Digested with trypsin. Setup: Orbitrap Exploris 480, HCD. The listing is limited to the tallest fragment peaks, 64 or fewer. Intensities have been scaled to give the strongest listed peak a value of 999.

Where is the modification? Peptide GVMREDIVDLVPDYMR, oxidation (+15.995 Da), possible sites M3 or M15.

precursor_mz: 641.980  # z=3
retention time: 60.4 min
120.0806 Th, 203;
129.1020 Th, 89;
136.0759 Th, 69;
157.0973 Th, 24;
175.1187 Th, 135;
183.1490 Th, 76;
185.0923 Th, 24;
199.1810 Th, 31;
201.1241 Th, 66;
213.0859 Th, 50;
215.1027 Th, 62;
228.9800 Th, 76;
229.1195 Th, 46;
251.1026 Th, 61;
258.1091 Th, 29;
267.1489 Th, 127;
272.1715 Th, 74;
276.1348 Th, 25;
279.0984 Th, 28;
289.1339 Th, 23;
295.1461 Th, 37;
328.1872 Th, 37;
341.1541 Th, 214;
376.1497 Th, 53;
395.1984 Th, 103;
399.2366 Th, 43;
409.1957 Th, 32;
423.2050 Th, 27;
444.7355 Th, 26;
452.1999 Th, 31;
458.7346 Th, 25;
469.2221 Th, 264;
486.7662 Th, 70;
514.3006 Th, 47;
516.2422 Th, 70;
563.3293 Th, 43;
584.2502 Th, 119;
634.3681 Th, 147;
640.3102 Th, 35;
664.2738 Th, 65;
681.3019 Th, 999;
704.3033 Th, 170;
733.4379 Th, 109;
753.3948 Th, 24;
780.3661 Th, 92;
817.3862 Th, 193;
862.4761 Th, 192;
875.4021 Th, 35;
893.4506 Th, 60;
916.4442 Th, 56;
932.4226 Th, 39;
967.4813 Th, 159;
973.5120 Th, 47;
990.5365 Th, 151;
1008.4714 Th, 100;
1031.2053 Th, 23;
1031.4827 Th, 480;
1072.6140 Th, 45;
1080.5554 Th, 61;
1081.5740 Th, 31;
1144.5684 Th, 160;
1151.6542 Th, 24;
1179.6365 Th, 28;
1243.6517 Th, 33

Placement on M3 fits y3 at 469.2221, y5 at 681.3019 and b9 at 1031.4827; placement on M15 does not. It is on M3, making the peptide GVM[+15.9949]REDIVDLVPDYMR.

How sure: 99%
Annotation: a2 129.1020, imm. Y 136.0759, b2 157.0973, y1 175.1187, internal PD-CO 185.0923, internal DI-CO 201.1241, internal PD 213.0859, internal VD 215.1027, internal DI 229.1195, internal DY-CO 251.1026, a3 276.1348, internal DY 279.0984, y2-NH3 289.1339, b5++ 295.1461, internal DIV 328.1872, y5++ 341.1541, internal PDY 376.1497, b7++ 409.1957, y3-NH3 452.1999, b8++ 458.7346, y3 469.2221, b9++ 516.2422, y4 584.2502, y5-NH3 664.2738, y5 681.3019, b6 704.3033, y6 780.3661, b7 817.3862, b15++ 875.4021, y7 893.4506, b8 916.4442, b9-CH4SO 967.4813, y8 1008.4714, b9 1031.4827, b10 1144.5684, b11-CH4SO 1179.6365, b11 1243.6517